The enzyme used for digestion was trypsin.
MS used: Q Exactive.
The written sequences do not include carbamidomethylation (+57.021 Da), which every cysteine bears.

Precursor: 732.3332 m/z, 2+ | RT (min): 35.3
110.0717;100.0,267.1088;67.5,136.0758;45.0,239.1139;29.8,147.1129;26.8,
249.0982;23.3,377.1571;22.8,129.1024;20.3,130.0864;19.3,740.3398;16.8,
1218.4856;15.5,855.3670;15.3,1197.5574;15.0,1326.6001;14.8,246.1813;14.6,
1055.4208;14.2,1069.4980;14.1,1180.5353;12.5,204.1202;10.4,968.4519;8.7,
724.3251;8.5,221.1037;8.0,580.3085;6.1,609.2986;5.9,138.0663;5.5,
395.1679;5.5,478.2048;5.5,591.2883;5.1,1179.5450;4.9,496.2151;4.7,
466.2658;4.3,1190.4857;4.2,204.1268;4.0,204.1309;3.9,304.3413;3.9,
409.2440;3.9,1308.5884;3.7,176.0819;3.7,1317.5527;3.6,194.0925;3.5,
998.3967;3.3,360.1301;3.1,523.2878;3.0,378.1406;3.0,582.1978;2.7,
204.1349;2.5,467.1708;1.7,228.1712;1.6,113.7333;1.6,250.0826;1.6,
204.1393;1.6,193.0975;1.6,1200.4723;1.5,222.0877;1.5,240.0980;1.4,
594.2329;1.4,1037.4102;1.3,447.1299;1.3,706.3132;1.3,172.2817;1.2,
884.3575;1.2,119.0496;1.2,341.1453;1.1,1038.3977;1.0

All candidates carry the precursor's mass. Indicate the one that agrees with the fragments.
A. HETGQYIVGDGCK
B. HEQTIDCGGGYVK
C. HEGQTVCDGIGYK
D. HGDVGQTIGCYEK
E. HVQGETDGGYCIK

Choose B, HEQTIDCGGGYVK. How many b and y ions does each candidate match? 5 for A, 22 for B, 5 for C, 3 for D and 3 for E.

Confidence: 0.99
Peak annotations: imm. H = 110.0717, y(1)-H2O = 129.1024, y(1)-NH3 = 130.0864, imm. Y = 136.0758, y(1) = 147.1129, y(2)-H2O = 228.1712, a(2) = 239.1139, y(2) = 246.1813, b(2)-H2O = 249.0982, b(2) = 267.1088, b(3)-H2O = 377.1571, b(3)-NH3 = 378.1406, b(3) = 395.1679, y(3) = 409.2440, y(4) = 466.2658, b(4)-H2O = 478.2048, b(4) = 496.2151, y(5) = 523.2878, y(6) = 580.3085, b(5)-H2O = 591.2883, b(5) = 609.2986, b(6)-H2O = 706.3132, b(6) = 724.3251, y(7) = 740.3398, y(8) = 855.3670, b(7) = 884.3575, y(9) = 968.4519, b(9) = 998.3967, b(10)-H2O = 1037.4102, b(10)-NH3 = 1038.3977, b(10) = 1055.4208, y(10) = 1069.4980, y(11)-H2O = 1179.5450, y(11)-NH3 = 1180.5353, a(11) = 1190.4857, y(11) = 1197.5574, b(11)-H2O = 1200.4723, b(11) = 1218.4856, y(12)-H2O = 1308.5884, b(12) = 1317.5527, y(12) = 1326.6001